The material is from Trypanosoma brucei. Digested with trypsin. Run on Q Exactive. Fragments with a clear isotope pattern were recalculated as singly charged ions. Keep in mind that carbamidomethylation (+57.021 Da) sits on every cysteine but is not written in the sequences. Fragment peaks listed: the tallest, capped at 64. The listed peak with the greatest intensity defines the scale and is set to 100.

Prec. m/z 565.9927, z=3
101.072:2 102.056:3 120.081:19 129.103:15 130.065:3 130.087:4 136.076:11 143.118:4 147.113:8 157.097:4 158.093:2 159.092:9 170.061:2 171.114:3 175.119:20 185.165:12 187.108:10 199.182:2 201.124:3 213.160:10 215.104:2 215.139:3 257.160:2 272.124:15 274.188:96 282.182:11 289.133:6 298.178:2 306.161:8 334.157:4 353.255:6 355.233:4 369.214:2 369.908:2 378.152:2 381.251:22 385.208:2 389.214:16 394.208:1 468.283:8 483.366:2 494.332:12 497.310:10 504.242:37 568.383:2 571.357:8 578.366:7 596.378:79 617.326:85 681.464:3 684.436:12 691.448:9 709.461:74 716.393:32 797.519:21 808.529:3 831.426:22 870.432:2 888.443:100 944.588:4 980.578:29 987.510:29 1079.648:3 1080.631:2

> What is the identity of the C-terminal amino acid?
It is arginine (R).

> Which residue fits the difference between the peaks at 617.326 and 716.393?
The gap amounts to 99.067; the matching residue is valine (V) at residue mass 99.068.

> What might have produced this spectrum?
KSPIAVIVGDVLDDVR
Est. probability: 99%

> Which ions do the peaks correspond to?
143.118 -> int AV-CO, 157.097 -> b3^2+, 158.093 -> y1-NH3, 171.114 -> int AV, 175.119 -> y1, 185.165 -> int VI-CO, 187.108 -> int DV-CO, 213.160 -> int VI, 215.104 -> int DV, 257.160 -> y2-NH3, 272.124 -> int VGD, 274.188 -> y2, 282.182 -> int PIA, 298.178 -> int SPI, 355.233 -> b7^2+, 369.214 -> int SPIA, 381.251 -> int PIAV, 385.208 -> int IVGD, 389.214 -> y3, 494.332 -> int PIAVI, 497.310 -> b5, 504.242 -> y4, 568.383 -> a6, 578.366 -> b6-H2O, 596.378 -> b6, 617.326 -> y5, 681.464 -> a7, 691.448 -> b7-H2O, 709.461 -> b7, 716.393 -> y6, 808.529 -> b8, 831.426 -> y7, 870.432 -> y8-H2O, 888.443 -> y8, 980.578 -> b10, 987.510 -> y9, 1079.648 -> b11